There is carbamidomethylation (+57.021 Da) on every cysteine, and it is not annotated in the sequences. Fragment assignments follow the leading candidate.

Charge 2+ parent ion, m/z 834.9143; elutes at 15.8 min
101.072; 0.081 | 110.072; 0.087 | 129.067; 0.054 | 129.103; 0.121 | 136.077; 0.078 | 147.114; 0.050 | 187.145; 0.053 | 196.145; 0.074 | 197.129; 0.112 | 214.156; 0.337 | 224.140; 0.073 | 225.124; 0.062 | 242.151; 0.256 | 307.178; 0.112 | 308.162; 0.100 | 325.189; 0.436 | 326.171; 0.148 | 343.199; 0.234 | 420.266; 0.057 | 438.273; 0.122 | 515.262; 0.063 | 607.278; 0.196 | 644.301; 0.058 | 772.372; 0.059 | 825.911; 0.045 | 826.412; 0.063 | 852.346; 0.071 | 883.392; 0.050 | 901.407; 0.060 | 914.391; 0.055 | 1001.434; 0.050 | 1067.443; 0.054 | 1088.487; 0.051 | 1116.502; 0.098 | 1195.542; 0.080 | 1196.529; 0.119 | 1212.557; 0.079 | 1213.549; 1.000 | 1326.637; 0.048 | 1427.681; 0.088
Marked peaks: {"147.114": "y1", "515.262": "y4", "644.301": "y5", "772.372": "y6", "901.407": "y7", "1116.502": "y9", "1213.549": "y10", "607.278": "y10 2+", "1326.637": "y11", "1427.681": "y12", "242.151": "b2", "343.199": "b3", "129.103": "y1-H2O", "883.392": "y7-H2O", "1195.542": "y10-H2O", "1196.529": "y10-NH3", "224.140": "b2-H2O", "225.124": "b2-NH3", "325.189": "b3-H2O", "326.171": "b3-NH3", "438.273": "b4-H2O", "101.072": "a1", "214.156": "a2", "825.911": "prec-H2O 2+", "826.412": "prec-NH3 2+", "110.072": "immonium H"}
Leading candidate: QITIPSQEQEH(ox)SQK (leaning, 70%)

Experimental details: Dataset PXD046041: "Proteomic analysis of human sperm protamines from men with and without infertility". The sample originates from Homo sapiens. Recorded for this sample: material: sperm; extract: acid-extracted protamines, gel bands of protamine 1 and 2. Cleavage enzyme: trypsin. For these measurements the instrument was Orbitrap Fusion Lumos.